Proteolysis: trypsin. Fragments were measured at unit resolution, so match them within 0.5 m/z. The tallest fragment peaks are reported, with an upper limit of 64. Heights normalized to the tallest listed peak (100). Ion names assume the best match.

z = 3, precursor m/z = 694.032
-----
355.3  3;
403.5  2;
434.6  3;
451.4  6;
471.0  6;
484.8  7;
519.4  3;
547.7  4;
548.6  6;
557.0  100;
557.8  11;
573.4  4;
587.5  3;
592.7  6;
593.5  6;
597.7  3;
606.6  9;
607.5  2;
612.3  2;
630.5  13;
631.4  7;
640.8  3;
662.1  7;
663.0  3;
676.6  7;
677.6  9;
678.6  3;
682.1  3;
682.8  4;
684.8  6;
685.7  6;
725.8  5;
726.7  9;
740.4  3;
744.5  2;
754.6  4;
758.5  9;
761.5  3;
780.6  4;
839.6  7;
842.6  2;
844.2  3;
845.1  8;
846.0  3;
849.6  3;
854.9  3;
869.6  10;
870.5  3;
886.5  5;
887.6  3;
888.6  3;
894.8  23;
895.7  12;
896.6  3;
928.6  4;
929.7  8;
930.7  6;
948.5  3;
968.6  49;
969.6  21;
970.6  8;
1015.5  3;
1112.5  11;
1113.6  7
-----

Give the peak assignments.
403.5 [y3] | 557.0 [y10++] | 573.4 [y5] | 593.5 [b5] | 606.6 [y11++] | 630.5 [y6] | 631.4 [y6 isotope] | 744.5 [y13++] | 758.5 [y7] | 869.6 [b7] | 870.5 [b7 isotope] | 886.5 [y8] | 887.6 [y8 isotope] | 968.6 [b8] | 969.6 [b8 isotope] | 1015.5 [y9] | 1112.5 [y10] | 1113.6 [y10 isotope]

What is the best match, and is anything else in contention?
1. ITHQIFEVPEQQGGLLDR (prob. 99%)

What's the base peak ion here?
You are looking at y10++ at m/z 557.0, which corresponds to the last 10 residues (PEQQGGLLDR), charge 2+.